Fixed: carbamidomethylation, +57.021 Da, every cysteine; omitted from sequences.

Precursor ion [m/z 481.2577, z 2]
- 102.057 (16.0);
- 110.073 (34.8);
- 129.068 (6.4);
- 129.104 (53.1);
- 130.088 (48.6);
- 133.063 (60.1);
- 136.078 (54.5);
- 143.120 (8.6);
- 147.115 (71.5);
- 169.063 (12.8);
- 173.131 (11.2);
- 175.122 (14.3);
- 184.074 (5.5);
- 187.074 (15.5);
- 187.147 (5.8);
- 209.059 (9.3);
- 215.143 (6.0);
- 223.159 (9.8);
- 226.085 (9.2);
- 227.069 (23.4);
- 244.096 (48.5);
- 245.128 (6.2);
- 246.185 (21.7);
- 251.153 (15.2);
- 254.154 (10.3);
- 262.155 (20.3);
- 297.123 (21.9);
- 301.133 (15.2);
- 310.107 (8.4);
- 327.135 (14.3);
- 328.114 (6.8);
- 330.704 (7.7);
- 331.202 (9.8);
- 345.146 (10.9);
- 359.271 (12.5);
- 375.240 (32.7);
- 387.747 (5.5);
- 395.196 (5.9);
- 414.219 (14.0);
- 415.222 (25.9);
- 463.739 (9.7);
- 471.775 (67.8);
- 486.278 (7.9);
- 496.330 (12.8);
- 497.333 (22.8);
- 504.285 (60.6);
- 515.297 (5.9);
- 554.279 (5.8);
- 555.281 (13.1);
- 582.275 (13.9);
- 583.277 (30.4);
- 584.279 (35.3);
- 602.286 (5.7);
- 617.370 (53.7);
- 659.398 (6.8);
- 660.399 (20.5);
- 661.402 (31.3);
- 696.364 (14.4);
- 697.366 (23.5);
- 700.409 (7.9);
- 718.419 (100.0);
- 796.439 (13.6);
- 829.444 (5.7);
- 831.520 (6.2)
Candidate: DQTLEISR
Probability: 0.99
Calculated monoisotopic mass: 960.4876 Da; Explained intensity: 32%; Bonds covered: 6 of 7; Measured neutral mass: 960.501 Da
Peak assignments:
- 102.057 (16.0) Imm-E;
- 110.073 (34.8) unknown;
- 129.068 (6.4) unknown;
- 129.104 (53.1) unknown;
- 130.088 (48.6) unknown;
- 133.063 (60.1) unknown;
- 136.078 (54.5) unknown;
- 143.120 (8.6) unknown;
- 147.115 (71.5) unknown;
- 169.063 (12.8) unknown;
- 173.131 (11.2) unknown;
- 175.122 (14.3) y1;
- 184.074 (5.5) unknown;
- 187.074 (15.5) unknown;
- 187.147 (5.8) unknown;
- 209.059 (9.3) unknown;
- 215.143 (6.0) unknown;
- 223.159 (9.8) unknown;
- 226.085 (9.2) b2-H2O;
- 227.069 (23.4) b2-NH3;
- 244.096 (48.5) b2;
- 245.128 (6.2) y2-NH3;
- 246.185 (21.7) unknown;
- 251.153 (15.2) unknown;
- 254.154 (10.3) unknown;
- 262.155 (20.3) y2;
- 297.123 (21.9) unknown;
- 301.133 (15.2) unknown;
- 310.107 (8.4) unknown;
- 327.135 (14.3) b3-H2O;
- 328.114 (6.8) b3-NH3;
- 330.704 (7.7) unknown;
- 331.202 (9.8) unknown;
- 345.146 (10.9) b3;
- 359.271 (12.5) unknown;
- 375.240 (32.7) y3;
- 387.747 (5.5) unknown;
- 395.196 (5.9) unknown;
- 414.219 (14.0) unknown;
- 415.222 (25.9) unknown;
- 463.739 (9.7) unknown;
- 471.775 (67.8) unknown;
- 486.278 (7.9) y4-H2O;
- 496.330 (12.8) unknown;
- 497.333 (22.8) unknown;
- 504.285 (60.6) y4;
- 515.297 (5.9) unknown;
- 554.279 (5.8) unknown;
- 555.281 (13.1) unknown;
- 582.275 (13.9) unknown;
- 583.277 (30.4) unknown;
- 584.279 (35.3) unknown;
- 602.286 (5.7) unknown;
- 617.370 (53.7) y5;
- 659.398 (6.8) unknown;
- 660.399 (20.5) unknown;
- 661.402 (31.3) unknown;
- 696.364 (14.4) unknown;
- 697.366 (23.5) unknown;
- 700.409 (7.9) y6-H2O;
- 718.419 (100.0) y6;
- 796.439 (13.6) unknown;
- 829.444 (5.7) unknown;
- 831.520 (6.2) unknown

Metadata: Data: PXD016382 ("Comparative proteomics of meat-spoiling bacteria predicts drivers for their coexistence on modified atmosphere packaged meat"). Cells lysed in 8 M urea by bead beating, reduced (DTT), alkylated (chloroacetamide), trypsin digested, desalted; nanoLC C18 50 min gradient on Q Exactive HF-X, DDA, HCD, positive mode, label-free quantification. Recorded for this sample: material: bacterial cells; medium: meat simulation medium; time: exponential growth phase. Proteins were cut into peptides with trypsin. Instrument and fragmentation method: Q Exactive HF-X, HCD.